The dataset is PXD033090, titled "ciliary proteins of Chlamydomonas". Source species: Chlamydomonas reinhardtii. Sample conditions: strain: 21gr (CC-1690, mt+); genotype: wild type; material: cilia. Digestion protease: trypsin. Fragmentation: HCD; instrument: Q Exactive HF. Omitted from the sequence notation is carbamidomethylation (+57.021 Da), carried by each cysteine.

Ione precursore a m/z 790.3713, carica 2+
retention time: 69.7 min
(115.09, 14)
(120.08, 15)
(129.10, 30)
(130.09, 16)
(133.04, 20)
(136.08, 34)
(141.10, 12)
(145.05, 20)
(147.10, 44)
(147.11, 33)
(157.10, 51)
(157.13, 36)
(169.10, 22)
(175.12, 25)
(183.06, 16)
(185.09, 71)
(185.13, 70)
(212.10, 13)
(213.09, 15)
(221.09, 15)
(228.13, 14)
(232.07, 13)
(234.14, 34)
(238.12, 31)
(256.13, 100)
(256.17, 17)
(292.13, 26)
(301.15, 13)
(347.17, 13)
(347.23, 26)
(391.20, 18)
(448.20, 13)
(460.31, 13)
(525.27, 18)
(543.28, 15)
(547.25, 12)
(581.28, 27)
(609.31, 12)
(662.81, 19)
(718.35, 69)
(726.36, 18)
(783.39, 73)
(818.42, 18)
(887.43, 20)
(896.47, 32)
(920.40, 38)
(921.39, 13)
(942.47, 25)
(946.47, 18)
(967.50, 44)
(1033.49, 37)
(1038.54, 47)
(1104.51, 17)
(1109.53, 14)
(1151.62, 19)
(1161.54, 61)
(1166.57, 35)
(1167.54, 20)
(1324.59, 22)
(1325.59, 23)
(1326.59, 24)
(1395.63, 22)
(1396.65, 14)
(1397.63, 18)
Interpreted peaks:
175.12 → y1
581.28 → y4
718.35 → y5
920.40 → y7
1033.49 → y8
1104.51 → y9
1161.54 → y10
1324.59 → y11
662.81 → y11++
1395.63 → y12
185.09 → b2
256.13 → b3
547.25 → b6
238.12 → b3-H2O
157.10 → a2
228.13 → a3
292.13 → int. AYG
120.08 → immonium F
136.08 → immonium Y
1325.59 → y11 isotope
1326.59 → y11 2nd isotope
Peptide: SPAYGALSDHQFMR [99%]
Modifications: none; Molecular formula: C69H102N20O21S; Theoretical neutral mass: 1578.7249 Da; Precursor error: +2.0 ppm; Backbone bonds with an ion: 9 of 13; Protein match: methylenetetrahydrofolate reductase (NADH) (CHLRE_10g433600v5, A0A2K3DA10); Species: Chlamydomonas reinhardtii; Observed mass: 1578.728 Da; Order not fixed by the main ion series: S1-P2, S8-D9, Q11-M13
Probable co-eluting peptide: ASAAELAALGSAAGHAGR [z=2] - b4 301.15, b6 543.28, y8 726.36, y9 783.39, y12 1038.54, y13 1151.62